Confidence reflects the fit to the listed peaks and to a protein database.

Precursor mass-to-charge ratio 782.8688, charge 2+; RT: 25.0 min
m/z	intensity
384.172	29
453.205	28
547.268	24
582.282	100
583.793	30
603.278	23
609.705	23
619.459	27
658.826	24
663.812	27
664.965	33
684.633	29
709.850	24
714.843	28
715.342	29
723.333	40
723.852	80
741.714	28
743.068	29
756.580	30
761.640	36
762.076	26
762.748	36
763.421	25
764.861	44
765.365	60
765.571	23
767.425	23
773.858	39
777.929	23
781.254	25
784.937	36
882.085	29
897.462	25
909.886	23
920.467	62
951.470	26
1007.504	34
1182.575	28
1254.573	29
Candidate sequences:
  PAHMLQEISSSYTT [0.90]
Error: -0.6 ppm
Explained intensity: 27%
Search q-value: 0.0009
Precursor neutral mass: 1563.723 Da
Peak identities:
y3 384.172
y4-H2O 453.205
b11-H2O^2 582.282
b12-H2O^2 663.812
b13^2 723.333
p-H2O^2 773.858
b8 920.467
b9 1007.504

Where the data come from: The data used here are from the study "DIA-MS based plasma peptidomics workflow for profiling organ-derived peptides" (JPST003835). The sample comes from Mus musculus. Experimental condition: material: liver; extract: endogenous peptide extract. Keep in mind that nobody digested this sample with a protease before measuring it. Spectrometer: timsTOF HT.